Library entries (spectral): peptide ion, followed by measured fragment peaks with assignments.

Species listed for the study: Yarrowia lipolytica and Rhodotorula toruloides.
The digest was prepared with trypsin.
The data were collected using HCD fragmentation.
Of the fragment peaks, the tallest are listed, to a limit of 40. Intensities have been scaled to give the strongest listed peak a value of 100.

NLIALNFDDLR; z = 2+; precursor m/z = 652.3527
- 110.0701 | 10
- 200.1380 | 35 (a2)
- 211.1427 | 11
- 228.1327 | 26 (b2)
- 288.2018 | 9 (y2)
- 341.2168 | 22 (b3)
- 412.2546 | 9 (b4)
- 456.3169 | 36
- 610.9510 | 10
- 611.2864 | 10
- 620.2838 | 16
- 620.6161 | 16
- 620.9523 | 8
- 643.9609 | 40
- 644.2959 | 38
- 644.6299 | 13
- 656.4333 | 37
- 665.3264 | 7 (y5)
- 667.6409 | 71
- 667.9749 | 100
- 668.3098 | 36
- 696.0049 | 8
- 696.3375 | 12
- 705.3357 | 42
- 705.6699 | 69
- 706.0036 | 21
- 727.4708 | 11
- 734.0341 | 7
- 743.0316 | 10
- 743.3647 | 17
- 743.6975 | 9
- 779.3668 | 19 (y6)
- 810.8683 | 17
- 814.7292 | 15
- 815.0636 | 9
- 861.3907 | 17
- 892.4501 | 26 (y7)
- 929.5272 | 7
- 963.4879 | 78 (y8)
- 1076.5724 | 37 (y9)
Certainty: 99%